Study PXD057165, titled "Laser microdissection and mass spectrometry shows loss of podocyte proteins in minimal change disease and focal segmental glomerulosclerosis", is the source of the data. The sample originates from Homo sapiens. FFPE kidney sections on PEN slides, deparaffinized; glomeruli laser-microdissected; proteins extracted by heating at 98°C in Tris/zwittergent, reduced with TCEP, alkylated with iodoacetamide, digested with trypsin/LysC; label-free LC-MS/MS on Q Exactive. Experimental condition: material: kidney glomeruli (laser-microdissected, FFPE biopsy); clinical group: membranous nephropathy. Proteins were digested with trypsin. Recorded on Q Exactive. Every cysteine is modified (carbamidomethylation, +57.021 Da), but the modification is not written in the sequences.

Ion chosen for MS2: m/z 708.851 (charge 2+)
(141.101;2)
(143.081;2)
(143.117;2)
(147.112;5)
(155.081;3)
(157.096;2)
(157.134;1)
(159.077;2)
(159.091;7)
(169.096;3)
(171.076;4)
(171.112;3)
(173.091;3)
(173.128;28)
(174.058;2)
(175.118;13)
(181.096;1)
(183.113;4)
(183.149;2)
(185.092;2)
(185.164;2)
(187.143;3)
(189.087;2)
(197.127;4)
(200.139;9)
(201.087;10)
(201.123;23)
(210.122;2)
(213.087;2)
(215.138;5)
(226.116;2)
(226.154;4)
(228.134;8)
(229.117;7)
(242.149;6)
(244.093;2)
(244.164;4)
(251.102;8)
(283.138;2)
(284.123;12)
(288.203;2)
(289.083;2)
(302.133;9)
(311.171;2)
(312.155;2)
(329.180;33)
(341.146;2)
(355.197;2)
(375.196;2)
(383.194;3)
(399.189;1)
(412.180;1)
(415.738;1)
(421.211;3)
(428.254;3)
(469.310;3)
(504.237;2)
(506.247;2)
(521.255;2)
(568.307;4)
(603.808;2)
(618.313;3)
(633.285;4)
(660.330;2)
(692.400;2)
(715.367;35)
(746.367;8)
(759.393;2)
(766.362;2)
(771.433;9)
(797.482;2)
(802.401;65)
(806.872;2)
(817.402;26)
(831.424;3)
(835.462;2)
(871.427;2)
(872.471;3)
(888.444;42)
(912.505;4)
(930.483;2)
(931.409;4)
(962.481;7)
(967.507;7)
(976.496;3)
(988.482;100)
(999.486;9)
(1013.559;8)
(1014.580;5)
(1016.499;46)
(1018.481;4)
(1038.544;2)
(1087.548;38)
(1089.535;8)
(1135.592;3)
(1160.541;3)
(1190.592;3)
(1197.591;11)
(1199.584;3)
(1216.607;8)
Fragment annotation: y1 +R (175.118) | y3 +AQ(+0.98) (375.196) | y4 +E (504.237) | y5 +E (633.285) | y6 +L (746.367) | y7 +A (817.402) | y8 +A (888.444) | y9 +Q (1016.499) | y11 +TV (1216.607) | b2 +AE (201.087) | b3 +T (302.133) | y8-NH3 (871.427) | y9-NH3 (999.486) | y11-NH3 (1199.584) | b3-H2O (284.123) | b4-H2O (383.194) | a2 (173.091) | internal TVQ-H2O (311.171) | internal TVQ (329.180)
First choice: AETVQAALEEAQ(+0.98)R, secure
Modified residues: deamidation on Q12
Theoretical neutral mass: 1415.6892 Da
Bonds covered: 10 of 12
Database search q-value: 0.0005
From protein: Laminin subunit beta-2 (LAMB2, P55268)
Protein positions: 1604-1616
Organism: Homo sapiens
Observed mass: 1415.687 Da